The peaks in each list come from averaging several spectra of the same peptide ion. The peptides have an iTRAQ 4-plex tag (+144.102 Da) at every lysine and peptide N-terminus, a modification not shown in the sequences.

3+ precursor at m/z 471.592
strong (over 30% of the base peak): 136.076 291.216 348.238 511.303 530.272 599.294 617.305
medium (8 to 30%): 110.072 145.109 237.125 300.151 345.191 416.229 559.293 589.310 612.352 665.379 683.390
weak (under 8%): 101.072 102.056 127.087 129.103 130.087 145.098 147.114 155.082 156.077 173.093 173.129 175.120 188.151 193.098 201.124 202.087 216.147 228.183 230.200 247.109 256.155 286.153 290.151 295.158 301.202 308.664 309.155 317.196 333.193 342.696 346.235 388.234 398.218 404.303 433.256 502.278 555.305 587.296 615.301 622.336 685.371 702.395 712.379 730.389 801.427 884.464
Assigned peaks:
* 291.216 = y1 +K
* 348.238 = y2 +G
* 511.303 = y3 +Y
* 256.155 = y3++
* 612.352 = y4 +T
* 683.390 = y5 +A
* 216.147 = b1 +A
* 345.191 = b2 +E
* 416.229 = b3 +A
* 530.272 = b4 +N
* 617.305 = b5 +S
* 730.389 = b6 +L
* 801.427 = b7 +A
* 665.379 = y5-H2O
* 333.193 = y5-H2O++
* 433.256 = y7-H2O++
* 398.218 = b3-H2O
* 599.294 = b5-H2O
* 712.379 = b6-H2O
* 884.464 = b8-H2O
* 188.151 = a1
* 317.196 = a2
* 388.234 = a3
* 502.278 = a4
* 589.310 = a5
* 702.395 = a6
* 145.098 = internal AT-CO
* 155.082 = internal AT-H2O
* 173.093 = internal AT
* 173.129 = internal SL-CO
* 201.124 = internal SL
* 202.087 = internal NS
* 102.056 = E immonium
* 136.076 = Y immonium
* 145.109 = whole tag
Proposed sequence: AEANSLATYGK (99%)
Modifications: only the fixed ones
Formula: C56[13C]6H101N15[15N]2O20
Calculated mass: 1411.7551 Da
Intensity explained: 80%
Cleavages seen: 10 of 10
Protein's organism: Plasmodium falciparum

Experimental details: The sample derives from Plasmodium falciparum. Tandem mass spectra were obtained by HCD.